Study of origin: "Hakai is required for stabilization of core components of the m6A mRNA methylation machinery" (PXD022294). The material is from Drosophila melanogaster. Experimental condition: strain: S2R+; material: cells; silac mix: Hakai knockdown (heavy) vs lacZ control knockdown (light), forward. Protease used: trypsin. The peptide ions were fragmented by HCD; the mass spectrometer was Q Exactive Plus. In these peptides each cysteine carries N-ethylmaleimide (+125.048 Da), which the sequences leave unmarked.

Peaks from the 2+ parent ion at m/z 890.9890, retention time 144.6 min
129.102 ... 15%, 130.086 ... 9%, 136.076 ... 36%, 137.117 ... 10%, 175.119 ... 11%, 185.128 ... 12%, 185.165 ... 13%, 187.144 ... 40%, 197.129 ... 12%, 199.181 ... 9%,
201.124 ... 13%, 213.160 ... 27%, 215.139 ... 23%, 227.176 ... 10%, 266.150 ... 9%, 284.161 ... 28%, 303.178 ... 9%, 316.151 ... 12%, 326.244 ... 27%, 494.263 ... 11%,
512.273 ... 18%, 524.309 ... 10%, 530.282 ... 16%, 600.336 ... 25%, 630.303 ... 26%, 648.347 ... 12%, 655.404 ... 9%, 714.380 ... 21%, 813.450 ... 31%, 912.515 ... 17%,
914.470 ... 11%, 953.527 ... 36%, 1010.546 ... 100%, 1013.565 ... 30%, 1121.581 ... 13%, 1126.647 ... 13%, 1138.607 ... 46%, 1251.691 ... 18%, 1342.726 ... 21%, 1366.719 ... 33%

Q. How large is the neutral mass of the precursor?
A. 1779.963 Da, which is the difference m/z − 1.00728 multiplied by 2.

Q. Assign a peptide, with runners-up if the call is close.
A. LTSIDLQGPLICVAGR
Assignment confidence: 99%
Also possible: none

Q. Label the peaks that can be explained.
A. y1 (175.119); a2 (187.144); b2-H2O (197.129); int. LI-CO (199.181); int. SI (201.124); b2 (215.139); int. LI (227.176); b3-H2O (284.161); y3 (303.178); int. SID (316.151); b5-H2O (512.273); b5 (530.282); y5 (630.303); y8 (953.527); y9 (1010.546); y10-NH3 (1121.581); y10 (1138.607); y11 (1251.691); y12 (1366.719)
Probably mixed in: VLIISELTVVNPGAEVK (2+, m/z 891.03): b2 (213.160); b3 (326.244); y6 (600.336); b6 (655.404); y7 (714.380); y8 (813.450); y9 (912.515); y10 (1013.565); y11 (1126.647); y13 (1342.726)